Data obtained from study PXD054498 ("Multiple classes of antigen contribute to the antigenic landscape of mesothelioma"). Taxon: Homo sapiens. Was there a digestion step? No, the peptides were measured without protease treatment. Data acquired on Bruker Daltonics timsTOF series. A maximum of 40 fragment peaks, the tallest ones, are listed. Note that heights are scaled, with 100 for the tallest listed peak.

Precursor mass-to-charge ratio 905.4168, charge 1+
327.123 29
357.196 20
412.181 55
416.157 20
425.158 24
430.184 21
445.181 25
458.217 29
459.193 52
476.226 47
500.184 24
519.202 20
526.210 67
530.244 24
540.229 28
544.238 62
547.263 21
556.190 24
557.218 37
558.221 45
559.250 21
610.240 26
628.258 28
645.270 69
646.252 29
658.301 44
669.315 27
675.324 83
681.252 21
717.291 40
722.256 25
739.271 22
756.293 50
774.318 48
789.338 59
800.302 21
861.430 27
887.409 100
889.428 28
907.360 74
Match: TEAGAQSEL (99%)
Modifications: none; Monoisotopic mass: 904.4138 Da; Mass error: -4.7 ppm; Share of listed intensity explained: 46%; Backbone bonds with an ion: 5 of 8; Protein: Protein disulfide-isomerase A6 (PDIA6, Q15084); Location: 337-345; Taxon: Homo sapiens; Residues whose order the peaks leave open: T1-E2, A3-G4, Q6-S7
Fragment assignments: 476.226 is y4 | 547.263 is y5 | 675.324 is y7 | 430.184 is b5 | 645.270 is b7 | 774.318 is b8 | 458.217 is y4-H2O | 459.193 is y4-NH3 | 530.244 is y5-NH3 | 658.301 is y7-NH3 | 412.181 is b5-H2O | 540.229 is b6-H2O | 628.258 is b7-NH3 | 756.293 is b8-H2O | 887.409 is precursor-H2O